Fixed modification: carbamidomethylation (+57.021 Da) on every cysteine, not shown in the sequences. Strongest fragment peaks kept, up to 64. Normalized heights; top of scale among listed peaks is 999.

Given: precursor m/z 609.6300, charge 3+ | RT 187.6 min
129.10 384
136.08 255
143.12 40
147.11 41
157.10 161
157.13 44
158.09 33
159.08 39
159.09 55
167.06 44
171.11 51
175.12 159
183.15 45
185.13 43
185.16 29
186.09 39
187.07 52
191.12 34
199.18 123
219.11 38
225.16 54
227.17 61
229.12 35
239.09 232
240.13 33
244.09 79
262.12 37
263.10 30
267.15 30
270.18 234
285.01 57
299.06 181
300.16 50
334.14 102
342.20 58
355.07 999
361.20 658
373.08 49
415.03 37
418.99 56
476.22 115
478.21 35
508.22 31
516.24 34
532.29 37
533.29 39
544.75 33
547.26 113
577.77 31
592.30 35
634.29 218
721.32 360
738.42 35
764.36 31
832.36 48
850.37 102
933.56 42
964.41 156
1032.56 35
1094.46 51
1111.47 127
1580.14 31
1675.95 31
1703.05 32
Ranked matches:
- GVLLDAFFNESSADWR (confident)
Mods: none
Theoretical neutral mass: 1825.8635 Da
Precursor mass error: +2.5 ppm
Share of listed intensity explained: 56%
Cleavages seen: 11 of 15
Source protein: Fatty acid synthase (FASN, P49327)
Residues: 1793-1808
Taxon: Homo sapiens
Measured neutral mass: 1825.868 Da
Residues whose order the peaks leave open: G1-V2, L4-F7
Peak labels:
129.10 384 a2+
136.08 255 ?
143.12 40 ?
147.11 41 ?
157.10 161 b2+
157.13 44 ?
158.09 33 y1-NH3+
159.08 39 SA internal
159.09 55 immonium W
167.06 44 ?
171.11 51 ?
175.12 159 y1+
183.15 45 ?
185.13 43 ?
185.16 29 ?
186.09 39 ?
187.07 52 DA internal
191.12 34 AF-CO internal
199.18 123 LL-CO internal
219.11 38 AF internal
225.16 54 ?
227.17 61 LL internal
229.12 35 LD internal
239.09 232 ?
240.13 33 ?
244.09 79 NE internal
262.12 37 FN internal
263.10 30 ?
267.15 30 ?
270.18 234 b3+
285.01 57 ?
299.06 181 ?
300.16 50 LDA internal
334.14 102 DAF internal
342.20 58 LLD internal
355.07 999 ?
361.20 658 y2+
373.08 49 ?
415.03 37 ?
418.99 56 ?
476.22 115 y3+
478.21 35 ?
508.22 31 ?
516.24 34 ?
532.29 37 ?
533.29 39 ?
544.75 33 ?
547.26 113 y4+
577.77 31 ?
592.30 35 ?
634.29 218 y5+
721.32 360 y6+
738.42 35 ?
764.36 31 ?
832.36 48 y7-H2O+
850.37 102 y7+
933.56 42 ?
964.41 156 y8+
1032.56 35 ?
1094.46 51 y9-NH3+
1111.47 127 y9+
1580.14 31 ?
1675.95 31 ?
1703.05 32 ?

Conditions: The analysed material came from Homo sapiens. Precursor fragmentation: HCD.